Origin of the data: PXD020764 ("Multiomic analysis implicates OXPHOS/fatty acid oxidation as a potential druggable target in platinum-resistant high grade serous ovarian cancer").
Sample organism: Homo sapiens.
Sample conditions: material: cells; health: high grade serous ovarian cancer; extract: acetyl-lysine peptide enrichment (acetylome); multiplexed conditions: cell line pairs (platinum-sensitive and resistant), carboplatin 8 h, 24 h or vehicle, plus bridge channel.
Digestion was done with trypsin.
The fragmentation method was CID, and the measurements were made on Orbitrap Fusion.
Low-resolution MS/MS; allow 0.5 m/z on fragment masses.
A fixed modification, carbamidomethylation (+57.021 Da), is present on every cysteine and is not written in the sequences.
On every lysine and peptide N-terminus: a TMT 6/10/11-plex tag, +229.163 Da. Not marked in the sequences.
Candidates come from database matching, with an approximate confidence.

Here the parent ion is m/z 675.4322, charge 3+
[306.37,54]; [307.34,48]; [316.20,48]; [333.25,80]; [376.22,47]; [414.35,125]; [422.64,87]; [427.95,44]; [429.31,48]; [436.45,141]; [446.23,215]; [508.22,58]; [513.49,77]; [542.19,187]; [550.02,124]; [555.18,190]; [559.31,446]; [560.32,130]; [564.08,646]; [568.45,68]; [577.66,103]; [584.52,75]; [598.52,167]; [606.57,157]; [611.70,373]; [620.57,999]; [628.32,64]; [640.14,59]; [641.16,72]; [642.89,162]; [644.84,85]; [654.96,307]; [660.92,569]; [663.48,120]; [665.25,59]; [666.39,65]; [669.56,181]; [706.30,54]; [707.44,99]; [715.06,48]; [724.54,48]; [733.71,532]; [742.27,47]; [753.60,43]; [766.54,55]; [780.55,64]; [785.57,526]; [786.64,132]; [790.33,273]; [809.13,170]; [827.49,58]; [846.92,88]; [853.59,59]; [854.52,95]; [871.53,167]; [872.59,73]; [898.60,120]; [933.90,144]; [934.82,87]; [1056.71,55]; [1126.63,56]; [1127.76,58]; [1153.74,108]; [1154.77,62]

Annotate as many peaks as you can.
333.25 is y3 +TGR, 446.23 is y4 +L, 559.31 is y5 +I, 785.57 is y7 +LI, 898.60 is y8 +I, 1056.71 is y10 +GT, 1153.74 is y11 +P, 577.66 is y11(2+), 871.53 is b6, 436.45 is b6(2+), 513.49 is b8(2+) +PG, 1126.63 is b9 +T, 564.08 is b9(2+), 620.57 is b10(2+) +I, 733.71 is b12(2+) +LI, 790.33 is b13(2+) +I, 846.92 is b14(2+) +L, 316.20 is y3-NH3, 429.31 is y4-NH3, 853.59 is b6-H2O, 854.52 is b6-NH3, 542.19 is y5-NH3 or a3, 669.56 is precursor-H2O(3+), 560.32 is y5 13C, 786.64 is y7 13C, 872.59 is b6 13C, 1154.77 is y11 13C

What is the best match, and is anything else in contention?
LRASITPGTILIILTGR [99%]

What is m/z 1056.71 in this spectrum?
The peak at m/z 1056.71 is assigned to y10, which represents the last 10 residues (GTILIILTGR), charge 1+.

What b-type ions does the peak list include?
b6, b8, b9, b10, b12, b13 and b14.